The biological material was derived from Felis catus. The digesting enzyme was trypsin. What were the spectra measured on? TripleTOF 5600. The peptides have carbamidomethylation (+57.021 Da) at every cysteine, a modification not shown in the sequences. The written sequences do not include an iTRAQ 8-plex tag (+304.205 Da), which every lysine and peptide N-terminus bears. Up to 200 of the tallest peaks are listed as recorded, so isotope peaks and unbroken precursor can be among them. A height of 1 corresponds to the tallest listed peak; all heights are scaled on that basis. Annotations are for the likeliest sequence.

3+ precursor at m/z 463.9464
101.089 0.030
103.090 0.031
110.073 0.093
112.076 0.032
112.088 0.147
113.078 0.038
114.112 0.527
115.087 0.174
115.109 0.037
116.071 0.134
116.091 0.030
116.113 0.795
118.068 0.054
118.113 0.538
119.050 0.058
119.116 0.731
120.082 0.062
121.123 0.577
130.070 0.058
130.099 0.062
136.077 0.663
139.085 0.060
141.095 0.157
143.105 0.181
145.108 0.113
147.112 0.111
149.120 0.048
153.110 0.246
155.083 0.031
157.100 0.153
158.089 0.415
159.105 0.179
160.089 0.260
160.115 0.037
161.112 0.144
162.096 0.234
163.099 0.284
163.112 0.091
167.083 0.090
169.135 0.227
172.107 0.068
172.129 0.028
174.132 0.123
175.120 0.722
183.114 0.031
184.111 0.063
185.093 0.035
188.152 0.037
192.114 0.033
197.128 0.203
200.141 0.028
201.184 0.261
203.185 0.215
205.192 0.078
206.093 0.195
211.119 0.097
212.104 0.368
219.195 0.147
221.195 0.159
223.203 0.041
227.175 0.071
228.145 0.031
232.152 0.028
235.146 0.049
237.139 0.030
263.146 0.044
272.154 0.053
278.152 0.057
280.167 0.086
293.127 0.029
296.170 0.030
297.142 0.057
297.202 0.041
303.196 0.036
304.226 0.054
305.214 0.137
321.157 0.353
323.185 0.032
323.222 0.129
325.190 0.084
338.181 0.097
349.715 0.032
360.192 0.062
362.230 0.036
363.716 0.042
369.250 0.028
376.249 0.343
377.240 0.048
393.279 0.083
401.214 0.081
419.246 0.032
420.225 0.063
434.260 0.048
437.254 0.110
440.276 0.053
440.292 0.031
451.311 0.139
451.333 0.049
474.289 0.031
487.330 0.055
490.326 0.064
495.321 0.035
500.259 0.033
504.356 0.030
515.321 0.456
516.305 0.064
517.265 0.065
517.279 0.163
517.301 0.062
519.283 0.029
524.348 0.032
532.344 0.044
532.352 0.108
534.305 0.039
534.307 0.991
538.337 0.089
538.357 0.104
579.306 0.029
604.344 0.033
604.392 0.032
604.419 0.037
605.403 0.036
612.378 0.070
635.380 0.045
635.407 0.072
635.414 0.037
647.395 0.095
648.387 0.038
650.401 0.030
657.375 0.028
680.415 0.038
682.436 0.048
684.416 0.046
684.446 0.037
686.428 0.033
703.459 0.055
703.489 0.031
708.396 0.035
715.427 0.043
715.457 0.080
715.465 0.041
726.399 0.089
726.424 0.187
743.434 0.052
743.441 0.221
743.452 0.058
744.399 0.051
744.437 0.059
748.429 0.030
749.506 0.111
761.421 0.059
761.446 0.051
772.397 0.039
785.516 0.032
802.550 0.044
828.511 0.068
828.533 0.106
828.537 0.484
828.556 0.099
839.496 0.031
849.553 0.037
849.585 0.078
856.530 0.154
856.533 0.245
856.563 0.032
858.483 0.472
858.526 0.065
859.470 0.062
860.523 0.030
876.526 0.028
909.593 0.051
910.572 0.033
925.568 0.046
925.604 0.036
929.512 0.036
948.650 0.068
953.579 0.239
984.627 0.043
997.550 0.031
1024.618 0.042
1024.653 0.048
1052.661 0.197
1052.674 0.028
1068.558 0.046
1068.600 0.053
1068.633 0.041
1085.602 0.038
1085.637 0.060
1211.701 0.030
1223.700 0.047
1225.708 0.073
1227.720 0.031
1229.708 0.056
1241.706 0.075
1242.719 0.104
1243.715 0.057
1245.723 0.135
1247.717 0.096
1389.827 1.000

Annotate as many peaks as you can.
1389.827 -> parent; 534.307 -> y4; 116.113 -> reporter; 119.116 -> reporter; 175.120 -> y1; 136.077 -> Imm-Y; 121.123 -> reporter; 118.113 -> reporter; 114.112 -> reporter; 828.537 -> a5; 858.483 -> y7; 515.321 -> b2-NH3; 321.157 -> y2-NH3; 376.249 -> b1; 953.579 -> b6; 743.441 -> b4; 1052.661 -> b7; 726.424 -> b4-NH3; 517.279 -> y4-NH3; 856.530 -> b5; 112.088 -> Imm-R-NH3; 305.214 -> whole tag; 437.254 -> y3; 532.352 -> b2; 338.181 -> y2; 647.395 -> y5; 612.378 -> b3-NH3; 420.225 -> y3-NH3; 360.192 -> internal PVY; 761.421 -> y6; 744.399 -> y6-NH3; 1024.653 -> a7; 363.716 -> b4-NH3++; 115.109 -> reporter; 997.550 -> y8-NH3; 839.496 -> b5-NH3; 504.356 -> a2

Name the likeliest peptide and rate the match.
ARPNIPVYR
Match probability: 99%

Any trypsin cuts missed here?
No, none.

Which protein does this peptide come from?
N-acetylgalactosamine-6-sulfatase (GALNS, A0ABI7WMC6), residues 184 to 192.

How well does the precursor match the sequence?
Compared with the calculated m/z (463.9471), the error amounts to -1.5 ppm.